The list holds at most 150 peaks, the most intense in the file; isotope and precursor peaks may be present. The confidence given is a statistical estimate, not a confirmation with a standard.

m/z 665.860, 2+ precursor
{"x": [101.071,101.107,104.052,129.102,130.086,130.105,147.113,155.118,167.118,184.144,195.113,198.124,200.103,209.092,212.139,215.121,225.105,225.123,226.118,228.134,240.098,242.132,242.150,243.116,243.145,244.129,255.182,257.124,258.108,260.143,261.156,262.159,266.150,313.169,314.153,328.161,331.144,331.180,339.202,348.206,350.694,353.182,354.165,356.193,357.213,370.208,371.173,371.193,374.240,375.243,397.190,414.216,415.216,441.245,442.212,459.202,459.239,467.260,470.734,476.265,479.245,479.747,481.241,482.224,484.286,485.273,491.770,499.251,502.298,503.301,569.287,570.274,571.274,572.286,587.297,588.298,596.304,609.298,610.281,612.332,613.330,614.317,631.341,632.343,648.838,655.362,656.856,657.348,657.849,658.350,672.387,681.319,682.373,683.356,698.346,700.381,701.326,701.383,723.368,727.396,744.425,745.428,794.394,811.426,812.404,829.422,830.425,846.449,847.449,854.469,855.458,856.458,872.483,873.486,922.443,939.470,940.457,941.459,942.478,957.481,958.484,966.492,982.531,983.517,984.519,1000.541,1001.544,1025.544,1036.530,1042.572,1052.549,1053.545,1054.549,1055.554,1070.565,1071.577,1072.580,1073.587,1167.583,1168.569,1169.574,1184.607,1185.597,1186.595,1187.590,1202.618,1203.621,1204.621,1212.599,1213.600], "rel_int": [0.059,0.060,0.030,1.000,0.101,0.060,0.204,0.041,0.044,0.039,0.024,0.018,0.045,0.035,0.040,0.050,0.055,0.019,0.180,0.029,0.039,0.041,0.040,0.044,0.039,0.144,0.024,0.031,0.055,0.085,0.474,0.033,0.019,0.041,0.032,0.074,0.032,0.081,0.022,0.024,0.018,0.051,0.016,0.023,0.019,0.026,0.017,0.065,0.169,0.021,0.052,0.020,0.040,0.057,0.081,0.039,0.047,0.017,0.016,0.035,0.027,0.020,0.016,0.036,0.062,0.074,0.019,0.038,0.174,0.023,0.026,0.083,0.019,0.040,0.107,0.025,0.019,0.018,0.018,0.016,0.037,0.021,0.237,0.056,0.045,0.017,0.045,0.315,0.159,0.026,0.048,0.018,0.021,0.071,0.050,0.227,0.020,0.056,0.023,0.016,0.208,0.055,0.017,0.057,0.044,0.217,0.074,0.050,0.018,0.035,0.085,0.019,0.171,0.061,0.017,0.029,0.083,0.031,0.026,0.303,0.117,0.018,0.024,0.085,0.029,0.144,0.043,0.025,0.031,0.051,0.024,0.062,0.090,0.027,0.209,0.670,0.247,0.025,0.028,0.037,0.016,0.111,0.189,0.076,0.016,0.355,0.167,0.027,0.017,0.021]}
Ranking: {"KMAQQIEQLNK": 0.99}
Modified residues: none
Molecular formula: C56H99N17O18S
Calculated mass: 1329.7075 Da
Bond coverage: 10 of 10
Order not shown by the fragments: none
Peak identities:
129.102: y1-H2O
1071.577: y9
261.156: y2
1202.618: y10
657.348: parent-NH3^2
957.481: b8
1072.580: y9 M+1
631.341: y5
700.381: b6
829.422: b7
1070.565: b9
744.425: y6
147.113: y1
1185.597: y10-NH3
502.298: y4
872.483: y7
374.240: y3
1203.621: y10 M+1
657.849: parent-NH3^2 M+1
244.129: y2-NH3
1000.541: y8
958.484: b8 M+1
1184.607: b10
587.297: b5
130.086: y1-NH3
1054.549: y9-NH3
260.143: b2
983.517: y8-NH3
855.458: y7-NH3
570.274: b5-NH3
940.457: b8-NH3
442.212: b4-NH3
331.180: b3
1186.595: y10-NH3 M+1
830.425: b7 M+1
328.161: int AQQ
485.273: y4-NH3
683.356: b6-NH3
371.193: int QIE
1053.545: b9-NH3
484.286: y4-H2O
873.486: y7 M+1
101.107: a1
130.105: y1-H2O M+1
101.071: immonium Q
441.245: int AQQI
632.343: y5 M+1
701.383: b6 M+1
745.428: y6 M+1
258.108: int EQ
353.182: int QIE-H2O
1042.572: a9
672.387: a6
459.239: b4
200.103: int AQ
656.856: parent-H2O^2
243.116: b2-NH3
812.404: b7-NH3
1001.544: y8 M+1
313.169: b3-H2O
242.132: b2-H2O
415.216: b7^2
242.150: int QI
459.202: int MAQQ
243.145: y2-H2O
240.098: int EQ-H2O
499.251: int QQIE
613.330: y5-H2O
854.469: y7-H2O
262.159: y2 M+1
331.144: int MAQ
314.153: b3-NH3
257.124: int QQ
941.459: b8-NH3 M+1
104.052: immonium M
984.519: y8-NH3 M+1
228.134: int LN
939.470: b8-H2O
1167.583: b10-NH3
1204.621: y10 M+2
1055.554: y9-NH3 M+1
479.245: b8^2
370.208: int QQI
658.350: parent-NH3^2 M+2
569.287: b5-H2O
588.298: b5 M+1
1073.587: y9 M+2
982.531: y8-H2O
1052.549: b9-H2O
356.193: int QLN
503.301: y4 M+1
614.317: y5-NH3
375.243: y3 M+1
682.373: b6-H2O
479.747: b8^2 M+1
491.770: y8-H2O^2
856.458: y7-NH3 M+1
357.213: y3-NH3
571.274: b5-NH3 M+1
350.694: b6^2
470.734: b8-NH3^2
727.396: y6-NH3
1187.590: y10-NH3 M+2

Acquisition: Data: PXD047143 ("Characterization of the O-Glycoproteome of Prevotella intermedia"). The specimen is from Prevotella intermedia ATCC 25611 = DSM 20706. Sample details: strain: ATCC 25611. Proteins were proteolysed with trypsin. Acquired on Orbitrap Fusion Lumos.